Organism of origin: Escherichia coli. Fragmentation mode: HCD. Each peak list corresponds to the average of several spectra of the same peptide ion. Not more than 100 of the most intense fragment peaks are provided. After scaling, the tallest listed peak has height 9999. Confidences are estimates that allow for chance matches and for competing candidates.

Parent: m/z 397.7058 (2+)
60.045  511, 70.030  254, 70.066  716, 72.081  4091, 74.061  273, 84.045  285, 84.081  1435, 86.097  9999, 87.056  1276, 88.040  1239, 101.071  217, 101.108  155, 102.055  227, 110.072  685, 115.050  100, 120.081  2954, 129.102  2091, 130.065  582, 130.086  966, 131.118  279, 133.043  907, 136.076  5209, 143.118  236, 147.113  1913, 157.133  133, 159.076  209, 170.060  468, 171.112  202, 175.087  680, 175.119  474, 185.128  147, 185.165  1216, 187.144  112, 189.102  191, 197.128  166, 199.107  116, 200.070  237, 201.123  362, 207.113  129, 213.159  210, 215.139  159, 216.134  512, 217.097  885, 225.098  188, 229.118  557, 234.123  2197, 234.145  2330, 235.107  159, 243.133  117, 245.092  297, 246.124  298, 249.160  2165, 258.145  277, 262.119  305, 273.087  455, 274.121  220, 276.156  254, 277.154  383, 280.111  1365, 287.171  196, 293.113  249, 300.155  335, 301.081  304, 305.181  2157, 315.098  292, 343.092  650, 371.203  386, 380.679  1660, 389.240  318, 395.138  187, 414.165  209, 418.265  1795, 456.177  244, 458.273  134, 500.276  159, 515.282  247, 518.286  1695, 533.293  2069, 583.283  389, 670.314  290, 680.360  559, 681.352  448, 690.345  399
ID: NFDLASK - 99%
PTMs: none; Elemental formula: C35H55N9O12; Monoisotopic mass: 793.3970 Da; Intensity explained: 53%; From protein: Uncharacterized protein YcbJ (ycbJ, P0AB03); Protein positions: 284-290; Order not fixed by the main ion series: none
Fragment matches:
86.097	imm L/I
120.081	imm F
234.145	y2
234.123	a2
305.181	y3
129.102	y1-H2O
533.293	y5
147.113	y1
418.265	y4
84.081	imm K-NH3
87.056	a1
88.040	imm D
130.086	y1-NH3
680.360	y6
229.118	int(DL)
216.134	y2-H2O
60.045	imm S
201.123	y4-NH3++
300.155	int(DLA)
262.119	b2
245.092	b2-NH3
258.145	y5-H2O++
515.282	y5-H2O
159.076	int(AS)
287.171	y3-H2O
101.108	imm K
185.128	int(LA)
157.133	int(LA-CO)